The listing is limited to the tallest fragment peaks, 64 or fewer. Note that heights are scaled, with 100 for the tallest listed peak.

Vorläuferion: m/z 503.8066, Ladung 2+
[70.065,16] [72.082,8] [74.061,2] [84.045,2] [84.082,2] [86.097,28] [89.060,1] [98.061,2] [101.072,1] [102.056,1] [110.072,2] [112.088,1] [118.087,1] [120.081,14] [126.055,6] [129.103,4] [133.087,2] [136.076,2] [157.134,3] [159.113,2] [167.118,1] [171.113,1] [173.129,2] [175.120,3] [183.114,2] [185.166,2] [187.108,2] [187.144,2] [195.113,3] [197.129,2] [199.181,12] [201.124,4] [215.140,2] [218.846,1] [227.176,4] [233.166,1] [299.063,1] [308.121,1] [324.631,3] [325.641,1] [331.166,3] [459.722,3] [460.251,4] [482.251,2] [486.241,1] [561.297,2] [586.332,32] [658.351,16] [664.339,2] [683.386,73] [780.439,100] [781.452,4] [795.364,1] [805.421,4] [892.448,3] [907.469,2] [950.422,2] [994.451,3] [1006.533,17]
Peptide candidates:
  LIPPPLSNR (0.85)
Modified residues: none
Calculated monoisotopic mass: 1005.5971 Da
Matched intensity: 66%
Bonds covered: 4 of 8
Measured neutral mass: 1005.599 Da
Stretches of unproven order: P5-N8
Annotation: 780.439: y7; 683.386: y6; 586.332: y5; 86.097: immonium L/I; 70.065: immonium P; 199.181: a2; 201.124: LS internal; 227.176: b2; 175.120: y1; 195.113: PP internal; 173.129: LS-CO internal; 183.114: LS-H2O internal; 112.088: immonium R-NH3; 167.118: PP-CO internal

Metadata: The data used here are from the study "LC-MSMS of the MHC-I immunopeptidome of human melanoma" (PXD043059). The sample was taken from Homo sapiens. Sample details: extract: MHC class I immunoprecipitated peptides. Digestion: none; peptides measured without protease treatment. Mass spectrometer used: orbitrap.